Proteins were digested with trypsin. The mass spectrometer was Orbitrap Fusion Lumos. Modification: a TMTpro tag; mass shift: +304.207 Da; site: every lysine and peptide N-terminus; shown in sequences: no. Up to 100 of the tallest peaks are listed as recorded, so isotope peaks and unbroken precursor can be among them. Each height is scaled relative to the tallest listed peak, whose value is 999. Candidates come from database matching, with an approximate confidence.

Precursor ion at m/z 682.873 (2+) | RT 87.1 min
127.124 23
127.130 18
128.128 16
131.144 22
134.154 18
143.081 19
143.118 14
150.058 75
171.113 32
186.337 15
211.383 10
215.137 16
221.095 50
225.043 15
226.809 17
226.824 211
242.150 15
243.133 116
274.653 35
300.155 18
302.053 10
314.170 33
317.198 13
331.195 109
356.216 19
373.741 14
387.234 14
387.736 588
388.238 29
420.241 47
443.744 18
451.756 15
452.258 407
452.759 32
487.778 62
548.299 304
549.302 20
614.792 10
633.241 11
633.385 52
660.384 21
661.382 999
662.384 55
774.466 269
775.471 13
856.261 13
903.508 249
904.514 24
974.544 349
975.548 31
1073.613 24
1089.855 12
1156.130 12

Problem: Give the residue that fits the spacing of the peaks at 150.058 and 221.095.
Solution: The match is alanine (A): gap 71.037, residue mass 71.037.

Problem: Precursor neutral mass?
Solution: 1363.731 Da, calculated as (m/z − 1.00728) × 2.

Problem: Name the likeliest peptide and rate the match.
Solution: DQIIEAVAAM
Match confidence: 99%
Alternative assignments: none in contention

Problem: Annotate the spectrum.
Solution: 150.058 -> y1 | 221.095 -> y2 | 420.241 -> b1 | 548.299 -> b2 | 661.382 -> b3 | 774.466 -> b4 | 903.508 -> b5 | 974.544 -> b6 | 1073.613 -> b7 | 633.385 -> a3 | 143.081 -> int. AA | 143.118 -> int. AV-CO | 171.113 -> int. AV | 215.137 -> int. IE-CO | 242.150 -> int. QI | 243.133 -> int. IE | 300.155 -> int. EAV | 314.170 -> int. IEA | 356.216 -> int. IIE | 127.124 -> reporter | 127.130 -> reporter | 128.128 -> reporter | 131.144 -> reporter | 134.154 -> reporter | 549.302 -> b2 iso1 | 662.384 -> b3 iso1 | 775.471 -> b4 iso1 | 904.514 -> b5 iso1 | 975.548 -> b6 iso1

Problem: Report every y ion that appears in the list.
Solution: y1 and y2.

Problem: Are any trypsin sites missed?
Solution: There are none.

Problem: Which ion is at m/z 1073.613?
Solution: The ion b7 accounts for m/z 1073.613: the first 7 residues (DQIIEAV), charge 1+.